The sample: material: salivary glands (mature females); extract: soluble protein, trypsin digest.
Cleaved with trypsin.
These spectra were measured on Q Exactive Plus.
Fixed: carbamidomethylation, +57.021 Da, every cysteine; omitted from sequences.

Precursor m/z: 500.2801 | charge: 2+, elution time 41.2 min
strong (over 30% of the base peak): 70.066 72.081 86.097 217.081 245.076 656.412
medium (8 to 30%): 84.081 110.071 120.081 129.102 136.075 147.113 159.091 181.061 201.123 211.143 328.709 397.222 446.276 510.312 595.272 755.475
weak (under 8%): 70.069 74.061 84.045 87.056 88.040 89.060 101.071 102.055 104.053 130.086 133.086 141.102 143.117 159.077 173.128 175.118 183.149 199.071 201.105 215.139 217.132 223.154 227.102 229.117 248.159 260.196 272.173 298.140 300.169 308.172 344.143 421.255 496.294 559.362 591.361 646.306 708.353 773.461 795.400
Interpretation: DEVPLWLK
Estimated confidence: 99%
Elemental formula: C48H74N10O13 | Monoisotopic mass: 998.5437 Da | Precursor error: +2.0 ppm | Bonds covered: 6 of 7 | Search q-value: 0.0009 | Neutral mass: 998.546 Da | Residues whose order the peaks leave open: D1-E2
Marked peaks:
b2: 245.08
imm L/I: 86.10
y5: 656.41
a2: 217.08
imm V: 72.08
imm P: 70.07
y1-18: 129.10
int PLW: 397.22
y3: 446.28
imm K-17: 84.08
y1: 147.11
y6: 755.48
imm W: 159.09
int EV-28: 201.12
y5^2: 328.71
int PL: 211.14
imm E-18: 84.05
y1-17: 130.09
imm E: 102.06
y2: 260.20
int LW-28: 272.17
y4: 559.36
int PL-28: 183.15
a1: 88.04
int VPLW: 496.29
b3: 344.14
int LW: 300.17
int EV: 229.12